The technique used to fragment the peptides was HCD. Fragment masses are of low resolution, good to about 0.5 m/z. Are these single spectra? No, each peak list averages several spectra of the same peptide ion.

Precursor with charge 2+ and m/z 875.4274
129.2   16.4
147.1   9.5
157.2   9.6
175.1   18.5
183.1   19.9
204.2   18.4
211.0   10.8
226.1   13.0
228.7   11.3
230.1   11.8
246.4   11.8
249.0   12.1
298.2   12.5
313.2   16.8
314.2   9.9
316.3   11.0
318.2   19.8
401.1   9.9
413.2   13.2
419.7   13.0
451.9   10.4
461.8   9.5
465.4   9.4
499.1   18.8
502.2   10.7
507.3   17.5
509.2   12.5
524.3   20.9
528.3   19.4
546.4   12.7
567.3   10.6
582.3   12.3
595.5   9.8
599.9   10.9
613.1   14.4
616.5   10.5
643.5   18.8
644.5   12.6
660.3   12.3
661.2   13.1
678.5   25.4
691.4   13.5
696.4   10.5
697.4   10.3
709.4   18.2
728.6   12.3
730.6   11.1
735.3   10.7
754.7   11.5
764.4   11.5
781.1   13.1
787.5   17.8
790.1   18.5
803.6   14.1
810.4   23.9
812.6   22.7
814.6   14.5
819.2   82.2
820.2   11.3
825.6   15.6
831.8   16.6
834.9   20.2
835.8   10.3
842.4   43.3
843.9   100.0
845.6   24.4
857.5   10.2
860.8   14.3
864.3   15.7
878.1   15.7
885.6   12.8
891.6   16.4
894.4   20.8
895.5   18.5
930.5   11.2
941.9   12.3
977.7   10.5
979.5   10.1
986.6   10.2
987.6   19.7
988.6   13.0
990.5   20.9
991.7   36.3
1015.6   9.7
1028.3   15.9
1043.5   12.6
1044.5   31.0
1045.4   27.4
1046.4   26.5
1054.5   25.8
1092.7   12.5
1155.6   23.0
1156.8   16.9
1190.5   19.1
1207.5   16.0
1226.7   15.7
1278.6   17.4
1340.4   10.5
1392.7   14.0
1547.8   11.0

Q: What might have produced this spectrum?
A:
- LPAGGQATPM[Oxidation]TYEVNGK, confident

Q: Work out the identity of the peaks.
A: 129.2 y1-H2O, 147.1 y1, 183.1 a2, 204.2 y2, 318.2 y3, 507.3 b6-NH3, 524.3 b6, 546.4 y5, 567.3 a7, 595.5 b7, 691.4 y6-H2O, 696.4 b8, 709.4 y6, 810.4 y7, 819.2 y16(2+), 1054.5 y9, 1155.6 y10, 1156.8 y10 isotope, 1226.7 y11

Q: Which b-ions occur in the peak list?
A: b6, b7 and b8.

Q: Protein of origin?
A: Quinoprotein glucose dehydrogenase (gcd, P15877), residues 749 to 765.